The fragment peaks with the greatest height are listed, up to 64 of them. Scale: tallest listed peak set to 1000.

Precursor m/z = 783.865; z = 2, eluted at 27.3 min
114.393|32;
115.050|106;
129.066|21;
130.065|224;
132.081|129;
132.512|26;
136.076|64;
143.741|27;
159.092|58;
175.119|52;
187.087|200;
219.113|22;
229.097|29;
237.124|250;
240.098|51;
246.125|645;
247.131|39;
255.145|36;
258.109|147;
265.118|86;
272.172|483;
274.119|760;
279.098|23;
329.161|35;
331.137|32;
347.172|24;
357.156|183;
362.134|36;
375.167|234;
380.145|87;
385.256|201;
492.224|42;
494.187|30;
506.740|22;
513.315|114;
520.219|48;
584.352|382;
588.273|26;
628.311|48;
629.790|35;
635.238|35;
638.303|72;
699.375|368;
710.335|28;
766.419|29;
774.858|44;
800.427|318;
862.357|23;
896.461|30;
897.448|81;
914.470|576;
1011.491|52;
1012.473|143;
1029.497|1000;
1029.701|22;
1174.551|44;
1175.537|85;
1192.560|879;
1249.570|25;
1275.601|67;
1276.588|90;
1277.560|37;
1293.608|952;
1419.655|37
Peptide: SWTYDNTDAQLPR, probability 99%
Modified residues: none; Calculated mass: 1565.7110 Da; Intensity explained: 85%; Bonds covered: 11 of 12; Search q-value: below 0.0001; Neutral mass: 1565.715 Da; Order taken from the database: S1-W2
Ion assignments:
175.119 → y(1)
272.172 → y(2)
385.256 → y(3)
513.315 → y(4)
584.352 → y(5)
699.375 → y(6)
800.427 → y(7)
914.470 → y(8)
1029.497 → y(9)
1192.560 → y(10)
1293.608 → y(11)
274.119 → b(2)
375.167 → b(3)
255.145 → y(2)-NH3
896.461 → y(8)-H2O
897.448 → y(8)-NH3
1011.491 → y(9)-H2O
1012.473 → y(9)-NH3
506.740 → y(9)-NH3++
1174.551 → y(10)-H2O
1175.537 → y(10)-NH3
588.273 → y(10)-NH3++
1275.601 → y(11)-H2O
1276.588 → y(11)-NH3
638.303 → y(11)-H2O++
357.156 → b(3)-H2O
520.219 → b(4)-H2O
246.125 → a(2)
347.172 → a(3)
774.858 → precursor-H2O++
237.124 → int TY-CO
265.118 → int TY
279.098 → int YD
362.134 → int TYD-H2O
380.145 → int TYD
494.187 → int TYDN
136.076 → Y immonium
159.092 → W immonium

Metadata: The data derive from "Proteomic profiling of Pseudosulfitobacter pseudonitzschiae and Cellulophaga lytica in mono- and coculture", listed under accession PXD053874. Species listed for the study: Cellulophaga lytica and Pseudosulfitobacter pseudonitzschiae. The sample: material: cells from agar colonies; medium: RMAR agar (1.2% agar). Protease: trypsin. Fragmentation was carried out by HCD, with Orbitrap Exploris 480 as the instrument.